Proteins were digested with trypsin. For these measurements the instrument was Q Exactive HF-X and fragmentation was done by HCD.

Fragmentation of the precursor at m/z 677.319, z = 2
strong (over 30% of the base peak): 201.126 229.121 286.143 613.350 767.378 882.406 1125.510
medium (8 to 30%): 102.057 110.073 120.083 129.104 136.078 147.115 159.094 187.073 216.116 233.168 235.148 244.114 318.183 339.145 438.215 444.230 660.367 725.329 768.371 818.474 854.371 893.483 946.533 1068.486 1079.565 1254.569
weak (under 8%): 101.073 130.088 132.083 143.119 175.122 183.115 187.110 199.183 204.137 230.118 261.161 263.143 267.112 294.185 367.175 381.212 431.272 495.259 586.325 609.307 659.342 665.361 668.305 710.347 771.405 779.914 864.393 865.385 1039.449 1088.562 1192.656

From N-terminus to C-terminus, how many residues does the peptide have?
Peptide length = 12 residues.

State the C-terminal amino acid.
Lysine, symbol K.

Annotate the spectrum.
[(201.126, "a2"), (882.406, "y8"), (229.121, "b2"), (1125.510, "y10"), (286.143, "b3"), (767.378, "y7"), (159.094, "W immonium"), (147.115, "y1"), (129.104, "y1-H2O"), (102.057, "E immonium"), (120.083, "F immonium"), (1068.486, "y9"), (187.073, "int EG"), (495.259, "y4"), (609.307, "y5"), (130.088, "y1-NH3"), (865.385, "y8-NH3"), (668.305, "precursor-H2O^2+"), (294.185, "y2"), (864.393, "y8-H2O")]

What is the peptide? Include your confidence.
- VEGWN[Deamidated]GTNNSFK (0.98)